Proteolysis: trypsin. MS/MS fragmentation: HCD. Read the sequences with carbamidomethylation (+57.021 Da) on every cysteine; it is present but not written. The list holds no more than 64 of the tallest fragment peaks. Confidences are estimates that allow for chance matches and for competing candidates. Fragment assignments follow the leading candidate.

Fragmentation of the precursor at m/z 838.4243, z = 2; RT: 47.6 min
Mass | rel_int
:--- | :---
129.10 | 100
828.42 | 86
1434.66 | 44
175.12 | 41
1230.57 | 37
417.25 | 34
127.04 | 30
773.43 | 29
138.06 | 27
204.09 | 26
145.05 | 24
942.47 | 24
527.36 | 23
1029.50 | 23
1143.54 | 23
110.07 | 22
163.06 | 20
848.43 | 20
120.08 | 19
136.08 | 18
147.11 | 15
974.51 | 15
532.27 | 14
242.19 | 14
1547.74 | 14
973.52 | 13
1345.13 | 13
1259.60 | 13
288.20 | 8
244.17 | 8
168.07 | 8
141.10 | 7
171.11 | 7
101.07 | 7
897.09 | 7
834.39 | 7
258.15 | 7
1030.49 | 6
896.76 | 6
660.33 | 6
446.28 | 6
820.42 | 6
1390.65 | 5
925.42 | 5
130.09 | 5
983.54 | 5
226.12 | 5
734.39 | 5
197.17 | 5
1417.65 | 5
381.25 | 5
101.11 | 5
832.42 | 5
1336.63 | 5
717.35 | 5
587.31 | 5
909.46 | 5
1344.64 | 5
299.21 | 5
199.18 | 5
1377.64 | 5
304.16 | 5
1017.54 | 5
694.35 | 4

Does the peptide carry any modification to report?
No, nothing to report.

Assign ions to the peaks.
Imm-Q at 101.07, a1 at 101.11, Imm-F at 120.08, internal LG at 171.11, y1 at 175.12, b2 at 242.19, b3 at 299.21, y2 at 304.16, y3 at 417.25, b4 at 446.28, y4 at 532.27, y5 at 660.33, b7-NH3 at 717.35, b7 at 734.39, y7 at 828.42, b8 at 848.43, y8 at 942.47, y9 at 1029.50, y10 at 1143.54, y11 at 1230.57, b12 at 1259.60, y12 at 1377.64, y13 at 1434.66, y14 at 1547.74

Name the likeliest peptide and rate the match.
KLGFSNSNPAQDLER 0.99